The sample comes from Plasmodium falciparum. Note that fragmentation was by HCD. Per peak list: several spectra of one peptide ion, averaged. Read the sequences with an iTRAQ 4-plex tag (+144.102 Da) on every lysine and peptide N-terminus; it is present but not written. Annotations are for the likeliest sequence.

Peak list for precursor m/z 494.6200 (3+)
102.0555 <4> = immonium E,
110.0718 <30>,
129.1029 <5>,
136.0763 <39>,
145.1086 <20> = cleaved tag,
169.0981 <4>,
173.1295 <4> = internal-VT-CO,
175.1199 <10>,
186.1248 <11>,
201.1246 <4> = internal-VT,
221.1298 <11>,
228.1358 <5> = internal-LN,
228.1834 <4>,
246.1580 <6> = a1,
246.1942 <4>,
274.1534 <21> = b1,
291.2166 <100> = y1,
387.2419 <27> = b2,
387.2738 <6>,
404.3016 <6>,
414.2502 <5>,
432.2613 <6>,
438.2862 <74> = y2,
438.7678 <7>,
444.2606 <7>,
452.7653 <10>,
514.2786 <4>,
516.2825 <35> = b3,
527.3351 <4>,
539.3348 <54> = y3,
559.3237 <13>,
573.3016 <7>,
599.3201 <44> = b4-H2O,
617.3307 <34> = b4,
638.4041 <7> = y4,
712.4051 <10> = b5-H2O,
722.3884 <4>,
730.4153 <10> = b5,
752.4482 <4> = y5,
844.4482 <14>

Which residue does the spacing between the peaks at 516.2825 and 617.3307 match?
The distance between the peaks is 101.0482, which fits the residue mass of threonine (T), 101.0477.

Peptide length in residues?
Peptide length = 10 residues.

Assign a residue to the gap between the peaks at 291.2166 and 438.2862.
It works out to 147.0696, which fits phenylalanine (F) (residue mass 147.0684).

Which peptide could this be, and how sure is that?
ELETLNVTFK
ID confidence: confident, 99%

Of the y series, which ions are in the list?
y1, y2, y3, y4 and y5.

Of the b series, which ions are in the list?
b1, b2, b3, b4 and b5.

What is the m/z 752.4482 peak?
Identity of m/z 752.4482: y5 - the last 5 residues (NVTFK), charge 1+.